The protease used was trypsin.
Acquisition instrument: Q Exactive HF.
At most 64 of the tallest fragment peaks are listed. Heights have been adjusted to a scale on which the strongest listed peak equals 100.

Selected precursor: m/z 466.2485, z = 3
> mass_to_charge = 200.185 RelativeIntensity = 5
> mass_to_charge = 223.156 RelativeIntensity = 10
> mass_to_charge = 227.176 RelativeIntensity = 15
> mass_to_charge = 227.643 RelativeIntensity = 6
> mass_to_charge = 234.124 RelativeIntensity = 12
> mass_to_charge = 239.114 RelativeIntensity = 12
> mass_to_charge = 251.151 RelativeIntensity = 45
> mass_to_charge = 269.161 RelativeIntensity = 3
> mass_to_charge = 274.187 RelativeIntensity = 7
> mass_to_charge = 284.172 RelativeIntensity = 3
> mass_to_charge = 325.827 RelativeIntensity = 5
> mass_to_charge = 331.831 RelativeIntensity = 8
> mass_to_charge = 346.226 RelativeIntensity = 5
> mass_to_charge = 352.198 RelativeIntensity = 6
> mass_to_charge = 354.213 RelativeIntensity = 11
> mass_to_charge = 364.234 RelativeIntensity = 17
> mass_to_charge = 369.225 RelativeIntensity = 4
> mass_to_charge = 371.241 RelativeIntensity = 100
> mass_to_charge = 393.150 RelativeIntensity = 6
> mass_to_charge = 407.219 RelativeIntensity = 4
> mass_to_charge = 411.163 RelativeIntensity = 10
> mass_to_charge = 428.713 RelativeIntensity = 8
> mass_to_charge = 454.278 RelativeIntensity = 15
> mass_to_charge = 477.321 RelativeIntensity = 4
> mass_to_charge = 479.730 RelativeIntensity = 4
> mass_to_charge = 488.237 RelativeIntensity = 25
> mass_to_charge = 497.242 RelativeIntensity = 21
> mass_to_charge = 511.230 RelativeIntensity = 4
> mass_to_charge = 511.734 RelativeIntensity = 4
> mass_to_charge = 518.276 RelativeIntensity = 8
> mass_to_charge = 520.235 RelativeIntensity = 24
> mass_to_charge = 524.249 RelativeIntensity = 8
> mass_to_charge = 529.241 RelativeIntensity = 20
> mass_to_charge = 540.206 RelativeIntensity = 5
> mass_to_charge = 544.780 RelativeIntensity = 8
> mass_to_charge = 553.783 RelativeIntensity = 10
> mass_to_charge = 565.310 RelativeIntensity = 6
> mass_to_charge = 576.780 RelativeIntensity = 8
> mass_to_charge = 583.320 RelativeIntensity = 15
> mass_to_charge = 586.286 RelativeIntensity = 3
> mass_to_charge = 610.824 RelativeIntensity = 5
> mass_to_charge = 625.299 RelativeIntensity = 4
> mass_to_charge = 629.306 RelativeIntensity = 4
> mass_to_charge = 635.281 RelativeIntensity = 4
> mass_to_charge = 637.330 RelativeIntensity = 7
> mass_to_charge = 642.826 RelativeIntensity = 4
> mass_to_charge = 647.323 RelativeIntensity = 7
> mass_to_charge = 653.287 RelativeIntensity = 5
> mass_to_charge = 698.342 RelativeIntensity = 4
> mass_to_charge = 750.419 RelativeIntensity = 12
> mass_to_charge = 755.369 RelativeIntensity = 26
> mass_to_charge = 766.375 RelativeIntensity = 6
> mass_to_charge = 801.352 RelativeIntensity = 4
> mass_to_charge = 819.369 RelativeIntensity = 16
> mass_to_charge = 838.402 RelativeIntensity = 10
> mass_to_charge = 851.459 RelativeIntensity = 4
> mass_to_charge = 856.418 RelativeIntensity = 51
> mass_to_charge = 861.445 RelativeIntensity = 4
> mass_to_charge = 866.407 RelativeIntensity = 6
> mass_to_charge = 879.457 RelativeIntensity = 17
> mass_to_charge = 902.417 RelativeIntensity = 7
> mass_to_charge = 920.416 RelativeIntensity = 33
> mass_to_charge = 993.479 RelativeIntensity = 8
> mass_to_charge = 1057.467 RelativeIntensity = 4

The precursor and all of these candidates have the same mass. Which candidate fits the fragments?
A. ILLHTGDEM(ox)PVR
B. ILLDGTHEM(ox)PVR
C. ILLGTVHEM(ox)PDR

Answer: A
Matched b and y ions stand at 12 for A, 9 for B and 3 for C.

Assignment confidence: very high, 99%
Peak identities:
274.187 → y2
371.241 → y3
518.276 → y4
647.323 → y5
819.369 → y7
920.416 → y8
1057.467 → y9
529.241 → y9^2+
227.176 → b2
477.321 → b4
750.419 → b7
879.457 → b8
354.213 → y3-NH3
454.278 → y4-CH4SO
583.320 → y5-CH4SO
629.306 → y5-H2O
755.369 → y7-CH4SO
801.352 → y7-H2O
856.418 → y8-CH4SO
993.479 → y9-CH4SO
497.242 → y9-CH4SO^2+
520.235 → y9-H2O^2+
576.780 → y10-H2O^2+
861.445 → b8-H2O
851.459 → a8
223.156 → LH-CO internal
239.114 → HT internal
251.151 → LH internal
352.198 → LHT internal
364.234 → LLH internal
411.163 → HTGD internal